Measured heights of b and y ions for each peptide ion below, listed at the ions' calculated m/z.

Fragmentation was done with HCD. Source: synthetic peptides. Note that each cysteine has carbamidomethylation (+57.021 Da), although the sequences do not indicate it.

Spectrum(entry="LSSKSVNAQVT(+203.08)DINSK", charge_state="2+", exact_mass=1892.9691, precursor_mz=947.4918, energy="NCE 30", ms2=[(147.113, 14, "y1"), (201.123, 8, "b2"), (234.145, 54, "y2"), (348.188, 100, "y3"), (416.250, 34, "b4"), (461.272, 86, "y4"), (503.282, 45, "b5"), (507.783, 9, "b10(2+)"), (576.299, 47, "y5"), (602.351, 52, "b6"), (716.394, 33, "b7"), (787.431, 31, "b8"), (915.489, 16, "b9"), (1014.558, 46, "b10")])

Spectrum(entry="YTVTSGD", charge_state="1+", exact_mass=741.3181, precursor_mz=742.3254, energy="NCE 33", ms2=[(134.045, 10, "y1"), (191.066, 48, "y2"), (265.118, 100, "b2"), (278.098, 61, "y3"), (364.187, 11, "b3"), (379.146, 65, "y4"), (465.234, 29, "b4"), (478.214, 8, "y5")])

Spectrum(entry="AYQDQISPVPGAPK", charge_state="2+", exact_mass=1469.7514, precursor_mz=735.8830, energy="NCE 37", ms2=[(147.113, 4, "y1"), (235.108, 10, "b2"), (244.166, 46, "y2"), (315.203, 6, "y3"), (363.166, 6, "b3"), (372.224, 4, "y4"), (469.277, 100, "y5"), (478.193, 5, "b4"), (568.345, 2, "y6"), (606.252, 2, "b5"), (665.398, 11, "y7"), (752.430, 17, "y8"), (865.514, 4, "y9"), (993.573, 1, "y10"), (1108.600, 3, "y11")])

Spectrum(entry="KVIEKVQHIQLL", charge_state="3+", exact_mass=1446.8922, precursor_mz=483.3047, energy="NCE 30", ms2=[(132.102, 38, "y1"), (228.171, 6, "b2"), (245.186, 31, "y2"), (341.255, 5, "b3"), (373.245, 2, "y3"), (470.297, 5, "b4"), (481.793, 23, "b8(2+)"), (538.335, 46, "b9(2+)"), (554.330, 1, "y9(2+)"), (598.392, 3, "b5"), (602.364, 100, "b10(2+)"), (610.872, 3, "y10(2+)"), (623.388, 1, "y5"), (658.906, 23, "b11(2+)"), (660.406, 4, "y11(2+)"), (697.461, 2, "b6"), (825.519, 1, "b7"), (962.578, 2, "b8"), (1075.662, 5, "b9")])

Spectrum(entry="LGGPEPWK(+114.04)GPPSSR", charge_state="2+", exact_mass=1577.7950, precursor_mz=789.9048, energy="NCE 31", ms2=[(171.113, 2, "b2"), (175.119, 8, "y1"), (228.134, 2, "b3"), (262.151, 4, "y2"), (325.187, 2, "b4"), (349.183, 3, "y3"), (446.236, 7, "y4"), (454.230, 15, "b5"), (514.767, 3, "y8(2+)"), (543.289, 32, "y5"), (563.294, 68, "y9(2+)"), (600.310, 88, "y6"), (676.341, 18, "y11(2+)"), (704.852, 22, "y12(2+)"), (733.363, 22, "y13(2+)"), (737.362, 6, "b7"), (842.448, 28, "y7"), (979.500, 14, "b8"), (1028.527, 10, "y8"), (1036.521, 6, "b9"), (1125.580, 100, "y9"), (1254.623, 7, "y10"), (1465.718, 3, "y13")])

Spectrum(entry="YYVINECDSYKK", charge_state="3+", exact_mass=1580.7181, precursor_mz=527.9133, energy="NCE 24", ms2=[(147.113, 2, "y1"), (327.134, 20, "b2"), (400.684, 1, "y6(2+)"), (426.202, 4, "b3"), (522.227, 14, "y8(2+)"), (525.303, 2, "y4"), (578.769, 29, "y9(2+)"), (628.303, 100, "y10(2+)"), (640.330, 2, "y5"), (709.835, 33, "y11(2+)"), (800.361, 3, "y6"), (929.403, 4, "y7"), (1043.446, 10, "y8"), (1156.530, 2, "y9")])

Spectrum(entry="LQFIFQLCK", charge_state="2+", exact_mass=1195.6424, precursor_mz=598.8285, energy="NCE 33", ms2=[(147.113, 9, "y1"), (242.150, 83, "b2"), (307.143, 42, "y2"), (348.181, 2, "y5(2+)"), (389.218, 39, "b3"), (420.228, 33, "y3"), (502.302, 5, "b4"), (548.286, 18, "y4"), (649.371, 9, "b5"), (695.354, 61, "y5"), (808.439, 35, "y6"), (955.507, 100, "y7"), (1083.566, 5, "y8")])

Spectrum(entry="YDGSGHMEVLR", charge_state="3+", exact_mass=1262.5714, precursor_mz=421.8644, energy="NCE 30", ms2=[(175.119, 39, "y1"), (279.098, 11, "b2"), (288.203, 15, "y2"), (387.271, 21, "y3"), (392.710, 48, "y6(2+)"), (421.221, 37, "y7(2+)"), (464.737, 18, "y8(2+)"), (493.248, 88, "y9(2+)"), (516.314, 50, "y4"), (550.761, 81, "y10(2+)"), (647.354, 100, "y5"), (784.413, 14, "y6"), (841.435, 16, "y7"), (928.467, 2, "y8")])

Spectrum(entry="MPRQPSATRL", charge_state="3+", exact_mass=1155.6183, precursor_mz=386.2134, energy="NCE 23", ms2=[(257.134, 1, "b4(2+)"), (322.690, 3, "y6(2+)"), (349.176, 2, "b6(2+)"), (389.251, 2, "y3"), (460.288, 7, "y4"), (464.770, 5, "y8(2+)"), (513.296, 100, "y9(2+)"), (547.320, 3, "y5"), (644.373, 2, "y6")])